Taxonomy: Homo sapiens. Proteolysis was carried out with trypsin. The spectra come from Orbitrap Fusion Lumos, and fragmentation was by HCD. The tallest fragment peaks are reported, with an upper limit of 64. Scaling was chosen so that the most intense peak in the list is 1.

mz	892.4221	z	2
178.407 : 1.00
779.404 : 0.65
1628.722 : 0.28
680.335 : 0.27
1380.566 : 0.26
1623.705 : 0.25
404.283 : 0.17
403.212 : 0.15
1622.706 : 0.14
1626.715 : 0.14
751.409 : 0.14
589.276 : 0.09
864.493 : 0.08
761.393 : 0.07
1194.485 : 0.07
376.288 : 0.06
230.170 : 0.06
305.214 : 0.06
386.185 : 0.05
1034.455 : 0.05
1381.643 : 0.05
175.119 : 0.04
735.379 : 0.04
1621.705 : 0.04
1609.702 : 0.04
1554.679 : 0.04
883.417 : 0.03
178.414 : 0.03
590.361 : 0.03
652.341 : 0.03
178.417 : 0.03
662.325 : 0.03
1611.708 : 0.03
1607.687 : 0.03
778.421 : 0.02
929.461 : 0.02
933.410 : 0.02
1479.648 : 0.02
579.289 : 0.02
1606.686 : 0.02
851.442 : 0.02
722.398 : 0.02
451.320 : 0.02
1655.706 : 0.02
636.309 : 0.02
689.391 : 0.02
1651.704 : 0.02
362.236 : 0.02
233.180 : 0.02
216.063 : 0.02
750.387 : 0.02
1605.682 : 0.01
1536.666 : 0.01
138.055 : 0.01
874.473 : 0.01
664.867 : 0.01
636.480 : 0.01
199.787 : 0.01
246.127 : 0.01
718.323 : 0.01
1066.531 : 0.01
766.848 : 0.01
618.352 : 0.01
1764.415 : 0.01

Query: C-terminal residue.
Arginine, symbol R.

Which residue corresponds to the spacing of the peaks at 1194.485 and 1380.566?
Measured gap 186.081 versus residue mass 186.079: a match to tryptophan (W).

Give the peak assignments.
y1 at 175.119; y3 at 403.212; y5 at 589.276; y6 at 718.323; y8 at 933.410; y9 at 1034.455; y10 at 1194.485; y11 at 1380.566; b1 at 404.283; b2 at 590.361; b3 at 750.387; b4 at 851.442; b6 at 1066.531; b9 at 1381.643; y3-NH3 at 386.185; a1 at 376.288; a3 at 722.398; parent-H2O^2+ at 883.417; cleaved tag at 305.214

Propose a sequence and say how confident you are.
[TMTpro]-VWC[Carbamidomethyl]TTNEGEPMR
Confidence: secure, 99%